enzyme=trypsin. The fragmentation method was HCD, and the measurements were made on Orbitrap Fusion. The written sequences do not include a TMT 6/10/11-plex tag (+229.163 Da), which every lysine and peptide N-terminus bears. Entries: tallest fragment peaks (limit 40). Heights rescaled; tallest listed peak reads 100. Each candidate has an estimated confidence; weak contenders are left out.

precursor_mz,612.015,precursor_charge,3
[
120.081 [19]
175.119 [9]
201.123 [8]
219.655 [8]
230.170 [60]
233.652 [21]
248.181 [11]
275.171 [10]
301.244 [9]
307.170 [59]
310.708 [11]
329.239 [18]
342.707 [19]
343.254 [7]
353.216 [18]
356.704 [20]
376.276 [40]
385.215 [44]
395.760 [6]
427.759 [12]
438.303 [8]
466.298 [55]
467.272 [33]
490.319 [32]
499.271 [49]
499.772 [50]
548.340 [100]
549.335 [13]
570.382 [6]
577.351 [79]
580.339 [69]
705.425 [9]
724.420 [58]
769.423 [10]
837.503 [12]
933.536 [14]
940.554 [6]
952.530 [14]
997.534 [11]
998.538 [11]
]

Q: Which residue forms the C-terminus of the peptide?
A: Lysine, K.

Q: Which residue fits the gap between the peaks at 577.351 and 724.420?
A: With a residue mass of 147.068, phenylalanine (F) matches the gap of 147.069.

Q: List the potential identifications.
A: {"VHM[Oxidation]VGIDIFSNK": "high"}

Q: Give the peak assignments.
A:
mz,ion
120.081,F immonium
230.170,intact tag
233.652,b2²⁺
301.244,a1
307.170,b3²⁺
329.239,b1
356.704,b4²⁺
376.276,y1
385.215,b5²⁺
438.303,a2
466.298,b2
490.319,y2
499.271,b7²⁺
499.772,b7²⁺ 13C
549.335,b3-CH4SO
577.351,y3
705.425,b5-CH4SO
724.420,y4
769.423,b5
837.503,y5
933.536,b7-CH4SO
952.530,y6
997.534,b7
998.538,b7 13C

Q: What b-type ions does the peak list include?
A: b1, b2, b3, b4, b5 and b7.

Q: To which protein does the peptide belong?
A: Eukaryotic translation initiation factor 5A (eEF5, Q9GU68), residues 57 to 68.